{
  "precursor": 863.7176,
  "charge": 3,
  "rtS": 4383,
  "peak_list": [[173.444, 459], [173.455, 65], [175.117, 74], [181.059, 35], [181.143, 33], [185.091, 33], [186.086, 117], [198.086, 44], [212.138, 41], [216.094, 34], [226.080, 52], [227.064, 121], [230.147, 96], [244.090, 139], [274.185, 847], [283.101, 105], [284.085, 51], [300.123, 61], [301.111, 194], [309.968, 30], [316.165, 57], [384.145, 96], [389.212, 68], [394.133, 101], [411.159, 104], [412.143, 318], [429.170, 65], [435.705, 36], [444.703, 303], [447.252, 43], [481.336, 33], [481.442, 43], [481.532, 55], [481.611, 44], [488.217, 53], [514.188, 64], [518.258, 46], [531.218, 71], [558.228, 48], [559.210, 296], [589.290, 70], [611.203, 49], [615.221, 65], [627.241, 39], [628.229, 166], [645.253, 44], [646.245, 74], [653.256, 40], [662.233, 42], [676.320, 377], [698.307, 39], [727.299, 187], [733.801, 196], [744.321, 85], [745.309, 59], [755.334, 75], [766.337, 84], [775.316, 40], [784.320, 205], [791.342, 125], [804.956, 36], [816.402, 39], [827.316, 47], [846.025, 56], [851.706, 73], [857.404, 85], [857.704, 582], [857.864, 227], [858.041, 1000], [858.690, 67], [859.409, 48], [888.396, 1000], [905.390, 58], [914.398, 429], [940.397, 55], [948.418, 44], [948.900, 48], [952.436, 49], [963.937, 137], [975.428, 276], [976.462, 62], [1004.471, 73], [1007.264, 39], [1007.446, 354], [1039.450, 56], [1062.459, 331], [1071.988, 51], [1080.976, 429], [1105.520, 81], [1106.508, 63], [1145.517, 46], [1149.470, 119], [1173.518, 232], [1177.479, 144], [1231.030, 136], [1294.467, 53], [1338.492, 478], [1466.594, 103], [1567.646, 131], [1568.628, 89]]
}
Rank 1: QDGQFSVLFTKC(+58.01)DSSPDSAEDVR
Posterior probability: 99%
Also possible: n/a
Molecular formula: C108H165N29O43S | Calculated monoisotopic mass: 2588.1337 Da | Precursor mass error: -1.0 ppm | Share of listed intensity explained: 80% | Cleavages seen: 22 of 22 | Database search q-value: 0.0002 | Source protein: Alpha-2-HS-glycoprotein (AHSG, P12763) | Protein's organism: Bos taurus | Order taken from the database: none
Identified fragments:
175.12 → y1
185.09 → int(SP)
186.09 → int(GQ)
212.14 → int(TK-H2O)
216.09 → a2
226.08 → b2-H2O
227.06 → b2-NH3
230.15 → int(TK)
244.09 → b2
274.19 → y2
283.10 → b3-H2O
284.09 → b3-NH3
301.11 → b3
389.21 → y3
411.16 → b4-H2O
412.14 → b4-NH3
429.17 → b4
444.70 → y8++
488.22 → y9++
518.26 → y4
558.23 → b5-H2O
559.21 → b5-NH3
589.29 → y5
615.22 → int(PDSAED)
645.25 → b6-H2O
646.25 → b6-NH3
676.32 → y6
698.31 → b12-NH3++
733.80 → y13++
744.32 → b7-H2O
745.31 → b7-NH3
755.33 → b13-H2O++
775.32 → y14-H2O++
784.32 → y14++
791.34 → y7
857.40 → b8-H2O
857.70 → precursor-H2O+++
857.86 → y15++
858.04 → precursor-NH3+++
888.40 → y8
905.39 → y16-H2O++
914.40 → y16++
948.90 → b17-NH3++
963.94 → y17++
975.43 → y9
1004.47 → b9-H2O
1007.45 → y18++
1062.46 → y10
1071.99 → y19-H2O++
1080.98 → y19++
1105.52 → b10-H2O
1106.51 → b10-NH3
1149.47 → b21-H2O++
1173.52 → y21++
1177.48 → y11
1231.03 → y22++
1338.49 → y12
1466.59 → y13
1567.65 → y14

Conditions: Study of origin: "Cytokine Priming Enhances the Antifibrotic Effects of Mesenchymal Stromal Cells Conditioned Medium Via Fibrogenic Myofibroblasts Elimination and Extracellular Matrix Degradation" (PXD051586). Sample: Homo sapiens. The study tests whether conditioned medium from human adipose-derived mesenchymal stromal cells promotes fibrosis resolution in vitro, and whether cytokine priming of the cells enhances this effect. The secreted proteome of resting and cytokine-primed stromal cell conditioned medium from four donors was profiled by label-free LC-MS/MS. The digestion used trypsin. Note that the instrument was Orbitrap Fusion.